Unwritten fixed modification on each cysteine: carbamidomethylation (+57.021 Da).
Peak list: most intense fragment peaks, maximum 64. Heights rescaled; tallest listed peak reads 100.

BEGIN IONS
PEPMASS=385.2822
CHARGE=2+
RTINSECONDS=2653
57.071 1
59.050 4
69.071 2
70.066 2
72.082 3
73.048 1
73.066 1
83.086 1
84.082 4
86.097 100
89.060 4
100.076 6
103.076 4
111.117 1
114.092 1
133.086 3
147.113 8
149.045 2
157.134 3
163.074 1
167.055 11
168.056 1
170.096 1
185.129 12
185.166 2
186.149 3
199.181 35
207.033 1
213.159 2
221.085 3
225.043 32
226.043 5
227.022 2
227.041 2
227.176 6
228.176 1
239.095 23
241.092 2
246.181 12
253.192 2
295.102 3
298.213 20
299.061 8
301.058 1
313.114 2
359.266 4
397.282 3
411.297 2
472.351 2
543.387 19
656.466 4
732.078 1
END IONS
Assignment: LIALLVK (confident, 99%)
Calculated mass: 768.5473 Da
Bonds covered: 6 of 6
Order not fixed by the main ion series: none
Identified fragments:
72.082 → V immonium
84.082 → K-NH3 immonium
86.097 → L/I immonium
147.113 → y1
157.134 → internal IA-CO
185.129 → internal IA
185.166 → internal LV-CO
199.181 → a2
213.159 → internal LV
227.176 → b2
246.181 → y2
298.213 → b3
359.266 → y3
397.282 → internal ALLV
411.297 → b4
472.351 → y4
543.387 → y5
656.466 → y6

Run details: The sample analysed here came from Mus musculus. The digesting enzyme was trypsin. Spectra were recorded on Q Exactive using HCD fragmentation.